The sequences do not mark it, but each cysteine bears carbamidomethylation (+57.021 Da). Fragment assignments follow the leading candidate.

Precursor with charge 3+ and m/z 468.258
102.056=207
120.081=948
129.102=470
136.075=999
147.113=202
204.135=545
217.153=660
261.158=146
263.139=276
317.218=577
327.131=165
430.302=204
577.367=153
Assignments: 102.06 (imm(E)), 120.08 (imm(F)), 129.10 (y1-H2O), 136.08 (imm(Y)), 147.11 (y1), 204.14 (y2), 261.16 (int(FL)), 263.14 (b2), 317.22 (y3), 327.13 (int(YY)), 430.30 (y4), 577.37 (y5)
Interpretation: VYYISAEFLIGK, near certain, 99%
Modifications: none
Calculated monoisotopic mass: 1401.7544 Da
Share of listed intensity explained: 88%
Bond coverage: 6 of 11
Species: Streptococcus mutans
Neutral mass: 1401.752 Da

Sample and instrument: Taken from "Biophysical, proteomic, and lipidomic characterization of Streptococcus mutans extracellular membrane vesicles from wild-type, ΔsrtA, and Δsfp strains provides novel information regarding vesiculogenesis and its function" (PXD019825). The sample originates from Streptococcus mutans serotype C. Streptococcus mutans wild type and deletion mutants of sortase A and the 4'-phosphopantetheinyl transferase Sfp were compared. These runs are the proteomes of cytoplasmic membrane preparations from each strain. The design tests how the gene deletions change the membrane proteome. Experimental condition: material: cytoplasmic membrane; medium: Terleckyj defined medium; genotype: srtA deletion. Proteins were digested with trypsin. Spectra from Q Exactive HF.